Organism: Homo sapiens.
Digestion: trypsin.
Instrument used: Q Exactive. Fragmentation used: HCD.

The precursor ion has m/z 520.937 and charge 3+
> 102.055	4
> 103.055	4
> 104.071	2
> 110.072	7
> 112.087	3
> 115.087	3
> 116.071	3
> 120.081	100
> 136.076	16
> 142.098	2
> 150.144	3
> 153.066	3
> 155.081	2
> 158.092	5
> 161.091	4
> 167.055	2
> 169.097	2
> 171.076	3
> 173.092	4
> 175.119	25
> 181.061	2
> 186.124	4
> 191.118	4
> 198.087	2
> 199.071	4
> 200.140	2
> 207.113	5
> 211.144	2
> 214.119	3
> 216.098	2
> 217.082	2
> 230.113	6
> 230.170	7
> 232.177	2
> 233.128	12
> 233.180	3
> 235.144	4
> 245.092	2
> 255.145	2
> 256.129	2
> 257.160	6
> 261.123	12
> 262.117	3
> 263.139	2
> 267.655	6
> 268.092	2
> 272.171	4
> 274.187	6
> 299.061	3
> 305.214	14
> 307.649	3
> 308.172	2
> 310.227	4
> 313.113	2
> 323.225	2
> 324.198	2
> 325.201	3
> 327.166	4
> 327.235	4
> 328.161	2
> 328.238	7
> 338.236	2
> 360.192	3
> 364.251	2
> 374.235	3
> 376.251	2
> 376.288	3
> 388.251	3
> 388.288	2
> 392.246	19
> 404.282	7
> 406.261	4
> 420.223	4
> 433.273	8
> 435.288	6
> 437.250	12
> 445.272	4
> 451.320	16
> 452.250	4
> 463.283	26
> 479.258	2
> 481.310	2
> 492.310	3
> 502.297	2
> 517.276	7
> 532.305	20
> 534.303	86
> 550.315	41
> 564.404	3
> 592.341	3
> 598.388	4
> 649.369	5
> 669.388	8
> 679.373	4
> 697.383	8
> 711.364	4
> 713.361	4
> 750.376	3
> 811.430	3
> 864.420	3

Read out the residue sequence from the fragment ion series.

Charge 3+ and m/z 520.937 put the neutral mass of the precursor at 1559.789 Da.

Take water plus a proton (19.018) as the start and read the y series from the C-terminus:
y1 175.119: +156.101 = R
y2 274.187: +99.068 = V
y3 437.250: +163.063 = Y
y4 534.303: +97.053 = P
y6 750.376: +216.073 = a gap (could be D + T, or E + S, in either order)
y7 864.420: +114.044 = N
Step from the last y ion to MH+: 696.38 = a gap, left open

The b series is read from the N-terminus and starts from a proton (1.007):
b1 392.246: +391.239 = S with the terminal +304.21
b2 463.283: +71.037 = A
b3 550.315: +87.032 = S
b4 697.383: +147.068 = F
b5 811.430: +114.047 = N

That gives (tmtpro)-SASFN[216.073]PYVR; these steps do not settle the rest.

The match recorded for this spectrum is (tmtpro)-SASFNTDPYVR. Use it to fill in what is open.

TD accounts for the 216.073 gap (calc. 216.075).
Whole peptide: calculated 1559.790 Da, measured 1559.789.

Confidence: near certain
Labelled peaks: 175.119 [y1], 274.187 [y2], 437.250 [y3], 534.303 [y4], 267.655 [y4 2+], 750.376 [y6], 864.420 [y7], 392.246 [b1], 463.283 [b2], 550.315 [b3], 697.383 [b4], 811.430 [b5], 158.092 [y1-NH3], 257.160 [y2-NH3], 420.223 [y3-NH3], 517.276 [y4-NH3], 445.272 [b2-H2O], 532.305 [b3-H2O], 679.373 [b4-H2O], 364.251 [a1], 435.288 [a2], 669.388 [a4], 198.087 [internal-NT-H2O], 199.071 [internal-TD-H2O], 216.098 [internal-NT], 217.082 [internal-TD], 233.128 [internal-PY-CO], 235.144 [internal-YV-CO], 261.123 [internal-PY], 262.117 [internal-FN], 263.139 [internal-YV], 360.192 [internal-PYV], 112.087 [imm R-NH3], 120.081 [imm F], 136.076 [imm Y], 305.214 [intact tag]